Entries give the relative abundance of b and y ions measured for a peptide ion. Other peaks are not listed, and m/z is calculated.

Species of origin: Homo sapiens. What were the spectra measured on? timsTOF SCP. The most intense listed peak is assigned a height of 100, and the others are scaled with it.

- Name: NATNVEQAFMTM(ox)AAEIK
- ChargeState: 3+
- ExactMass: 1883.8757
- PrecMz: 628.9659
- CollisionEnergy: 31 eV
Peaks
389.239 56.0% y3
401.178 72.4% b4
460.277 32.6% y4
500.246 47.5% b5
529.256 91.5% y9++
531.314 71.6% y5
564.775 100.0% y10++
628.804 66.7% y11++
629.289 64.6% b6
678.349 39.0% y6
757.348 47.5% b7
779.397 44.0% y7
828.385 70.9% b8
$$$$

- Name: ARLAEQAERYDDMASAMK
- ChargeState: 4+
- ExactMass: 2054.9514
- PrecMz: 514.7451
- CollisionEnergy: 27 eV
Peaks
228.146 27.4% b2
254.133 63.3% y5++
278.153 31.0% y2
319.654 27.0% y6++
335.188 18.1% b6++
341.230 44.7% b3
349.190 62.8% y3
370.706 40.3% b7++
412.267 100.0% b4
436.222 44.7% y4
507.260 77.4% y5
513.278 28.8% b9++
541.309 36.7% b5
638.300 20.8% y6
652.323 47.3% b11++
669.368 27.9% b6
694.303 87.2% y12++
709.837 79.2% b12++
740.405 21.2% b7
753.327 32.7% y7
758.332 51.3% y13++
775.357 46.5% b13++
810.875 56.2% b14++
868.354 28.8% y8
$$$$

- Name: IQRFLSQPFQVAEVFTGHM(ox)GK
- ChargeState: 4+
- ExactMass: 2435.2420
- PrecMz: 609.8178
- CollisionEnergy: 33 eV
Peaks
329.705 52.0% b5++
351.170 45.3% y3
488.229 43.3% y4
545.319 21.3% b4
596.295 32.7% y11++
646.298 62.0% y6
658.404 76.7% b5
660.324 31.3% y12++
745.436 40.0% b6
782.385 66.0% y14++
793.366 30.0% y7
846.414 30.7% y15++
873.494 100.0% b7
892.435 36.7% y8
1092.514 29.3% y10
1117.615 55.3% b9
$$$$

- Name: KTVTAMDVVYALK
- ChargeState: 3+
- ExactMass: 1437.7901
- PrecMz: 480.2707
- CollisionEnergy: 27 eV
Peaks
260.197 28.7% y2
331.234 53.4% y3
430.266 23.9% b4
494.297 53.4% y4
501.303 100.0% b5
593.366 31.7% y5
632.344 21.3% b6
692.434 24.3% y6
747.371 52.2% b7
807.461 25.0% y7
846.439 47.4% b8
$$$$

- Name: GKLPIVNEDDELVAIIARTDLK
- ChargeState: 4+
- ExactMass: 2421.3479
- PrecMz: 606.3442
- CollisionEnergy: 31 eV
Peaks
260.197 66.4% y2
299.208 79.5% b3
396.261 64.3% b4
408.751 92.7% y7++
500.811 96.3% y9++
509.345 92.7% b5
550.345 95.6% y10++
606.887 73.0% y11++
608.413 96.3% b6
632.373 96.3% y5
671.409 100.0% y12++
703.410 52.5% y6
722.456 75.2% b7
728.922 93.4% y13++
786.436 90.5% y14++
816.494 45.3% y7
851.499 27.7% b8
929.578 36.5% y8
1000.615 64.9% y9
1099.683 57.7% y10
$$$$

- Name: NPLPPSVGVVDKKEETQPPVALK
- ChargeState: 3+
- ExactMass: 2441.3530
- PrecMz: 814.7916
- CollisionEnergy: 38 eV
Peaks
212.103 30.2% b2
325.187 100.0% b3
331.234 46.1% y3
422.240 46.6% b4
527.355 15.1% y5
620.351 27.1% y11++
624.408 40.9% y6
684.398 44.8% y12++
741.912 44.4% y13++
752.466 44.8% y7
853.514 10.3% y8
861.483 24.6% b9
962.541 59.9% y18++
1011.068 25.4% y19++
1059.594 84.0% y20++
1092.089 21.1% b21++
1111.599 26.3% y10
1116.136 33.2% y21++
$$$$